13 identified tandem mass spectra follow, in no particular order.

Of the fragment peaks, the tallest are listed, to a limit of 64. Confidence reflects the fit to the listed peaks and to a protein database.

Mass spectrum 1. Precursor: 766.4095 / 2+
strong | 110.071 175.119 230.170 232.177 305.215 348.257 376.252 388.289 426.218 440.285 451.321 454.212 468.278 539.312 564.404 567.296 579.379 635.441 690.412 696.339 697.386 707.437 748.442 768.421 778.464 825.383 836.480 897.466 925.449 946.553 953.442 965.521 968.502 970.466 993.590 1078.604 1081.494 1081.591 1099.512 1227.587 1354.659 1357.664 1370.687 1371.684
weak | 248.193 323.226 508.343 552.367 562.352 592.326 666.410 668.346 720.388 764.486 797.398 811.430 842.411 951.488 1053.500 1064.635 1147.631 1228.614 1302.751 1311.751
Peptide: [+304.2071]-C[+45.9877]LEEQQK[+304.2071]
Confidence: probable
Neutral mass: 1530.804 Da
Fragment assignments: 451.321 y1 | 305.215 intact tag | 825.383 b4 | 696.339 b3 | 454.212 b1 | 953.442 b5 | 579.379 y2 | 567.296 b2 | 836.480 y4 | 1081.494 b6 | 707.437 y3 | 690.412 y3-NH3 | 426.218 a1 | 965.521 y5 | 1078.604 y6 | 925.449 a5 | 562.352 y2-NH3 | 668.346 a3 | 1053.500 a6

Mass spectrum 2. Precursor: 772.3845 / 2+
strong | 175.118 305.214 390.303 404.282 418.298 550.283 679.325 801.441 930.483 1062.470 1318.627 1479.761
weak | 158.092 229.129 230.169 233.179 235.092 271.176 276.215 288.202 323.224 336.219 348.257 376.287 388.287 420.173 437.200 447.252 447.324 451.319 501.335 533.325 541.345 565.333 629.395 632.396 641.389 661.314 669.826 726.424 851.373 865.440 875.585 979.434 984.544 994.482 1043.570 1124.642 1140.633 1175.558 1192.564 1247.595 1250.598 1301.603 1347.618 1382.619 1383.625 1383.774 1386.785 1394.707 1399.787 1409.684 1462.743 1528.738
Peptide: [+304.2071]-LM[+15.9949]QGDEIC[+45.9877]LR
Confidence: probable
Neutral mass: 1542.754 Da
Fragment assignments: 679.325 y5 | 418.298 b1 | 175.118 y1 | 1062.470 y9-CH4SO | 305.214 intact tag | 390.303 a1 | 801.441 b5-CH4SO | 930.483 b6-CH4SO | 550.283 y4 | 994.482 b6 | 979.434 y8 | 851.373 y7 | 501.335 b2-CH4SO | 288.202 y2 | 1043.570 b7-CH4SO | 1192.564 b8-CH4SO | 865.440 b5 | 420.173 y3-NH3 | 565.333 b2 | 271.176 y2-NH3 | 437.200 y3 | 158.092 y1-NH3 | 629.395 b3-CH4SO | 661.314 y5-H2O

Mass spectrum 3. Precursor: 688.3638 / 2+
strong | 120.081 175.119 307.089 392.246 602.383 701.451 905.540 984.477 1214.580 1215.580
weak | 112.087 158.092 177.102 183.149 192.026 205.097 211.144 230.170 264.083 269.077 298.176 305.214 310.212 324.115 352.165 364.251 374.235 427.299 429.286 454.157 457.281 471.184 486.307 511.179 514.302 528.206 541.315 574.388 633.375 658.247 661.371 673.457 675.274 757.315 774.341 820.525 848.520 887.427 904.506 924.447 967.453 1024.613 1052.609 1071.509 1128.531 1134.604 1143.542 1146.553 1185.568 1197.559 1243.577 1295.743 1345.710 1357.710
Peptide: [+304.2071]-SPLVFGFC[+45.9877]R
Confidence: probable
Neutral mass: 1374.713 Da
Fragment assignments: 984.477 y8 | 392.246 b1 | 701.451 b4 | 602.383 b3 | 175.119 y1 | 120.081 immonium F | 905.540 b6 | 307.089 y2-NH3 | 675.274 y5 | 310.212 int. PLV | 364.251 a1 | 658.247 y5-NH3 | 211.144 int. PL | 528.206 y4 | 848.520 b5 | 305.214 intact tag | 574.388 a3 | 967.453 y8-NH3 | 774.341 y6 | 158.092 y1-NH3 | 673.457 a4 | 183.149 int. PL-CO | 454.157 y3-NH3 | 511.179 y4-NH3 | 324.115 y2 | 1052.609 b7 | 457.281 int. PLVF | 661.371 int. PLVFGF | 514.302 int. PLVFG | 205.097 int. FG | 352.165 int. FGF | 757.315 y6-NH3 | 1024.613 a7 | 471.184 y3 | 112.087 immonium R-NH3 | 887.427 y7 | 820.525 a5 | 177.102 int. FG-CO

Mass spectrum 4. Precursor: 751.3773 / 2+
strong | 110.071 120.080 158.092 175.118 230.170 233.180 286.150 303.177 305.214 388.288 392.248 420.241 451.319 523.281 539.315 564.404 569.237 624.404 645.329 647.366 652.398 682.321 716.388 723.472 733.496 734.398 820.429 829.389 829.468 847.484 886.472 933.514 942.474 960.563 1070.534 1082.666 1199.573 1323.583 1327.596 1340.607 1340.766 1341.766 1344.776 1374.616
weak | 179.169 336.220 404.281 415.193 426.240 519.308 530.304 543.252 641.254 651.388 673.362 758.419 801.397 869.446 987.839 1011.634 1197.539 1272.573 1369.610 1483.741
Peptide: [+304.2071]-C[+45.9877]DLFIQEGAR
Confidence: probable
Neutral mass: 1500.740 Da
Fragment assignments: 933.514 y8 | 175.118 y1 | 303.177 y3 | 829.389 b4 | 569.237 b2 | 682.321 b3 | 305.214 intact tag | 942.474 b5 | 820.429 y7 | 120.080 immonium F | 158.092 y1-NH3 | 286.150 y3-NH3 | 1070.534 b6 | 1199.573 b7 | 543.252 y5-NH3 | 801.397 a4 | 415.193 y4-NH3 | 673.362 y6

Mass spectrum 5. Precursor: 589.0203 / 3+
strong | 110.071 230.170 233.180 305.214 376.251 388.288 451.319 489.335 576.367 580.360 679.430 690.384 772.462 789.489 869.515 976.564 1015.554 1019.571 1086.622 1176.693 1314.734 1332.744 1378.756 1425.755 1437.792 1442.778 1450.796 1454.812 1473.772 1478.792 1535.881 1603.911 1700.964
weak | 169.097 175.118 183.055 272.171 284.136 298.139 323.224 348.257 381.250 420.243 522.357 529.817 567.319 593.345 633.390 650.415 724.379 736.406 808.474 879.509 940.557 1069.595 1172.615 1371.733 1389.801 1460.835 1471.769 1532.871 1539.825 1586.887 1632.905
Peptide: [+304.2071]-ALSGRPAEVEK[+304.2071]
Confidence: confident
Matched intensity: 34%
Bonds covered: 10 of 10
Neutral mass: 1764.039 Da
Residues the ladder does not order: none
Fragment assignments: 976.564 y6 | 451.319 y1 | 789.489 b5 | 772.462 b5-NH3 | 305.214 intact tag | 679.430 y3 | 376.251 b1 | 1314.734 b10 | 580.360 y2 | 489.335 b2 | 869.515 b6-NH3 | 1086.622 b8 | 576.367 b3 | 808.474 y4 | 298.139 int. PAE | 1069.595 b8-NH3 | 1389.801 y10 | 879.509 y5 | 633.390 b4 | 348.257 a1 | 593.345 b9++ | 940.557 b7-NH3

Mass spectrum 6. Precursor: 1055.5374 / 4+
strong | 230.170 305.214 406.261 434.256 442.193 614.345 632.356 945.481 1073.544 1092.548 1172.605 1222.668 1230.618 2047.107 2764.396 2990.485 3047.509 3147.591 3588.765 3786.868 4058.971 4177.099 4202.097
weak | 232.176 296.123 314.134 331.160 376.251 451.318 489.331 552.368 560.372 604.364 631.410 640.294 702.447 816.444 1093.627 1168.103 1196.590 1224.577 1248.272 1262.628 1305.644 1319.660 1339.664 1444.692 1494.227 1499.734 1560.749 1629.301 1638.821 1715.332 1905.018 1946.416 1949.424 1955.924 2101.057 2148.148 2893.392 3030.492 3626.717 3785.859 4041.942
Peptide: [+304.2071]-EPTPSEQVGPEGSGSAAGESRPILTEEERQEQTK[+304.2071]
Confidence: probable
Matched intensity: 55%
Bonds covered: 15 of 33
Neutral mass: 4218.120 Da
Residues the ladder does not order: P2-T3, P4-S5, P10-E11, G12-E19, S20-R21, P22-L24, T25-E27, R29-Q32
Fragment assignments: 434.256 b1 | 632.356 b3 | 3047.509 y26 | 2990.485 y25 | 2764.396 y23 | 1222.668 y7 | 1073.544 b7 | 945.481 b6 | 442.193 int. PSEQ | 1172.605 b8 | 406.261 a1 | 305.214 intact tag | 614.345 b3-H2O | 451.318 y1 | 2148.148 y15 | 1196.590 y31+++ | 3030.492 y26-NH3 | 1905.018 y13 | 314.134 int. PSE | 1093.627 y6 | 1262.628 y33+++ | 552.368 y2 | 296.123 int. PSE-H2O | 816.444 b5 | 3785.859 y33 | 604.364 a3 | 640.294 int. PTPSEQ | 1319.660 b24++ | 1629.301 y28-NH3++

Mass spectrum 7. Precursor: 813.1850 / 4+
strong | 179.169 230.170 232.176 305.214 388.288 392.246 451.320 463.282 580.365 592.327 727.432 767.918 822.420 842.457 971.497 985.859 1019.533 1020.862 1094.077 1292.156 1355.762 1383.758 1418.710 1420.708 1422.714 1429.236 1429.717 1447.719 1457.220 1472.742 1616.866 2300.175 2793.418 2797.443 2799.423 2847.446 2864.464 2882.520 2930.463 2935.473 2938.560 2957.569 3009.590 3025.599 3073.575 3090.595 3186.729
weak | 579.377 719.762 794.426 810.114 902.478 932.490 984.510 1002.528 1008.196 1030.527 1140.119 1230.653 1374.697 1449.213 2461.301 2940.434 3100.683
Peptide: [+304.2071]-SAETEK[+304.2071]EM[+15.9949]ANMK[+304.2071]EDFEK[+304.2071]
Confidence: probable
Other candidates: [+304.2071]-SAETEK[+304.2071]EMANM[+15.9949]K[+304.2071]EDFEK[+304.2071] (unlikely)
Matched intensity: 33%
Bonds covered: 11 of 16
Neutral mass: 3248.711 Da
Residues the ladder does not order: T4-E5, K6-E7, M8-N10, M11-K12
Fragment assignments (best match): 451.320 y1 | 305.214 intact tag | 727.432 y3 | 842.457 y4 | 971.497 y5 | 392.246 b1 | 822.420 b5 | 580.365 y2 | 1383.758 b7 | 2799.423 b16 | 1429.717 y16++ | 592.327 b3 | 767.918 y7++ | 1420.708 y16-H2O++ | 1355.762 a7 | 463.282 b2 | 1140.119 b12++ | 810.114 y12+++ | 794.426 a5

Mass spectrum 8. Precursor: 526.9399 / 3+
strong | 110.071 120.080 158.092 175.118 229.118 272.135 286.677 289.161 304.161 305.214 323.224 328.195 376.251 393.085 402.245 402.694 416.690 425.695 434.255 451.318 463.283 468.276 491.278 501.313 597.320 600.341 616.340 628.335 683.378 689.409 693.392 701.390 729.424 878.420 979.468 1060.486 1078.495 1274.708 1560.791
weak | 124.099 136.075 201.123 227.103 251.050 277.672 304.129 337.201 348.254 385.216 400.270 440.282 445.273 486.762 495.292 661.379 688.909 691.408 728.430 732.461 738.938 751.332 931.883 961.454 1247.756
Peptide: [+304.2071]-ASHTC[+45.9877]LDVIGGR
Confidence: probable
Neutral mass: 1577.798 Da
Fragment assignments: 110.071 immonium H | 600.341 b3 | 463.283 b2 | 878.420 y8 | 616.340 y6 | 501.313 y5 | 701.390 b4 | 729.424 y7 | 175.118 y1 | 683.378 b4-H2O | 979.468 y9 | 1078.495 b7 | 402.245 y4 | 305.214 intact tag | 376.251 b1 | 416.690 b5-H2O++ | 1060.486 b7-H2O | 289.161 y3 | 158.092 y1-NH3 | 272.135 y3-NH3 | 425.695 b5++ | 229.118 int. LD | 385.216 y4-NH3 | 201.123 int. LD-CO | 961.454 y9-H2O | 445.273 b2-H2O | 348.254 a1 | 251.050 int. TC[+45.9877]

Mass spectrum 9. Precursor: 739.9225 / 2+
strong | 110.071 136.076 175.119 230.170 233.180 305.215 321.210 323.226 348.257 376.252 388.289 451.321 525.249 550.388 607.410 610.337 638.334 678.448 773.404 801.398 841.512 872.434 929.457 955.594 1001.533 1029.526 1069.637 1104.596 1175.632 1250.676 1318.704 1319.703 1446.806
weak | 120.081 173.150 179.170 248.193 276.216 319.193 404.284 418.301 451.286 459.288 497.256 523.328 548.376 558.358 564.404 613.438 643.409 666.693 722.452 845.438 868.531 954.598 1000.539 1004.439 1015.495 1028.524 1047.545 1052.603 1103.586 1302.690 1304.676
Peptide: [+304.2071]-AC[+45.9877]LYAGVK[+304.2071]
Confidence: probable
Neutral mass: 1477.830 Da
Fragment assignments: 451.321 y1 | 376.252 b1 | 607.410 y3 | 638.334 b3 | 678.448 y4 | 525.249 b2 | 801.398 b4 | 305.215 intact tag | 348.257 a1 | 929.457 b6 | 872.434 b5 | 550.388 y2 | 841.512 y5 | 610.337 a3 | 773.404 a4 | 136.076 immonium Y | 1028.524 b7 | 497.256 a2 | 954.598 y6 | 1103.586 y7

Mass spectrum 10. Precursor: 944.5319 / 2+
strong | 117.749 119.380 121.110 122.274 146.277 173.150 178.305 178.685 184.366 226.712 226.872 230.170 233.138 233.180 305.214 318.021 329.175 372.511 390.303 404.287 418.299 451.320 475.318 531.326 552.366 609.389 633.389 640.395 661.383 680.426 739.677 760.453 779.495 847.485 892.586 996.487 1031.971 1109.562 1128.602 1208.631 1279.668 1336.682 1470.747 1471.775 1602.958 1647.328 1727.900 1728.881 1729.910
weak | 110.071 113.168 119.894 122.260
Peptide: [+304.2071]-LGGEVSC[+45.9877]LVAGTK[+304.2071]
Confidence: probable
Neutral mass: 1887.049 Da
Fragment assignments: 609.389 y3 | 1109.562 b8 | 305.214 intact tag | 1208.631 b9 | 680.426 y4 | 451.320 y1 | 418.299 b1 | 661.383 b4 | 996.487 b7 | 760.453 b5 | 390.303 a1 | 847.485 b6 | 1470.747 y12 | 1279.668 b10 | 552.366 y2 | 892.586 y6 | 1336.682 b11 | 1128.602 y8 | 633.389 a4 | 475.318 b2 | 779.495 y5

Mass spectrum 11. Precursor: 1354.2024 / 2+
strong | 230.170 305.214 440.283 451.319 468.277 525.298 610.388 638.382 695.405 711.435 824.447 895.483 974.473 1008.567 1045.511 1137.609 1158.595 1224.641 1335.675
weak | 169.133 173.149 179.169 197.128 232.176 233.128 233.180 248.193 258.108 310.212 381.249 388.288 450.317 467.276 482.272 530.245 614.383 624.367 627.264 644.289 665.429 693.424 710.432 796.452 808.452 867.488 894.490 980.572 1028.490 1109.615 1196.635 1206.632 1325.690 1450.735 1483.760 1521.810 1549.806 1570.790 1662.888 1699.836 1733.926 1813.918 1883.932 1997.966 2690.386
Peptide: [+304.2071]-YGIGEALESEPVIAC[+45.9877]NPYK[+304.2071]
Confidence: probable
Neutral mass: 2706.390 Da
Fragment assignments: 711.435 y3 | 451.319 y1 | 895.483 b6 | 468.277 b1 | 824.447 b5 | 638.382 b3 | 525.298 b2 | 1008.567 b7 | 1137.609 b8 | 1045.511 y6 | 305.214 intact tag | 974.473 y5 | 610.388 a3 | 440.283 a1 | 695.405 b4 | 1224.641 b9 | 1158.595 y7 | 1335.675 b10-H2O | 796.452 a5 | 614.383 y2 | 1549.806 b12 | 197.128 int. PV | 693.424 y3-H2O | 1206.632 b9-H2O | 980.572 a7 | 867.488 a6 | 808.452 y4-NH3 | 310.212 int. PVI | 1662.888 b13 | 169.133 int. PV-CO | 381.249 int. PVIA | 644.289 int. PVIAC[+45.9877]N | 1450.735 b11 | 1570.790 y11 | 1109.615 a8 | 530.245 int. PVIAC[+45.9877] | 258.108 int. GEA | 1733.926 b14 | 1028.490 y6-NH3 | 1521.810 a12 | 1483.760 y10 | 1699.836 y12

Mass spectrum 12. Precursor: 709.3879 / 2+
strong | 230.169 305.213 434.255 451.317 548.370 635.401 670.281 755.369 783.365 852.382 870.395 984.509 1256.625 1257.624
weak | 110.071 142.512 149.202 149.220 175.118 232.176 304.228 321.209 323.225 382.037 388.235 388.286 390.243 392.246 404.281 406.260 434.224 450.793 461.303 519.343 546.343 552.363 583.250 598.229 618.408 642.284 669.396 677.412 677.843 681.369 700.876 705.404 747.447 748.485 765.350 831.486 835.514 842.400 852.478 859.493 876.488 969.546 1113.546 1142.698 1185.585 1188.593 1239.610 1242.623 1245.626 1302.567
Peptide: [+304.2071]-EC[+45.9877]SLSPK[+304.2071]
Confidence: probable
Neutral mass: 1416.761 Da
Fragment assignments: 548.370 y2 | 870.395 b5 | 635.401 y3 | 783.365 b4 | 670.281 b3 | 434.255 b1 | 451.317 y1 | 984.509 y6 | 305.213 intact tag | 755.369 a4 | 852.382 b5-H2O | 406.260 a1 | 583.250 b2 | 748.485 y4 | 842.400 a5 | 835.514 y5 | 765.350 b4-H2O | 642.284 a3 | 700.876 prec-NH3++

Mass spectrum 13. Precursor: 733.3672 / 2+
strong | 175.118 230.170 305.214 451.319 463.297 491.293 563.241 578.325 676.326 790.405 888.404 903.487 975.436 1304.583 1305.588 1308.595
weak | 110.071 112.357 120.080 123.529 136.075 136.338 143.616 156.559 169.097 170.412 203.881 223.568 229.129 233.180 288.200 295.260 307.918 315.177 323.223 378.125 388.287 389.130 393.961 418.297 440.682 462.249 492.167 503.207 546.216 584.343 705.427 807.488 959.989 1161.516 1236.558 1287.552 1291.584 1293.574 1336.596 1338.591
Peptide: [+304.2071]-WSPDIPAC[+45.9877]AR
Confidence: probable
Neutral mass: 1464.720 Da
Fragment assignments: 676.326 y6 | 790.405 b4 | 975.436 y9 | 175.118 y1 | 491.293 b1 | 563.241 y5 | 888.404 y8 | 903.487 b5 | 305.214 intact tag | 578.325 b2 | 463.297 a1 | 546.216 y5-NH3 | 169.097 int. PA | 389.130 int. PAC[+45.9877]A | 378.125 y3-NH3 | 229.129 y2-NH3

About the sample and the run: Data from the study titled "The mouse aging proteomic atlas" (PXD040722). The sample analysed here came from Mus musculus. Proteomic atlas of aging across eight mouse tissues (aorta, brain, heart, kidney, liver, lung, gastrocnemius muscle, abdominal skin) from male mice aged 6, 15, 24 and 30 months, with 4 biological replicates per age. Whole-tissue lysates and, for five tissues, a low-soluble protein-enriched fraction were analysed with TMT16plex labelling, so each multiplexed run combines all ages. Cleaved with trypsin. Instrument used: Orbitrap Fusion Lumos.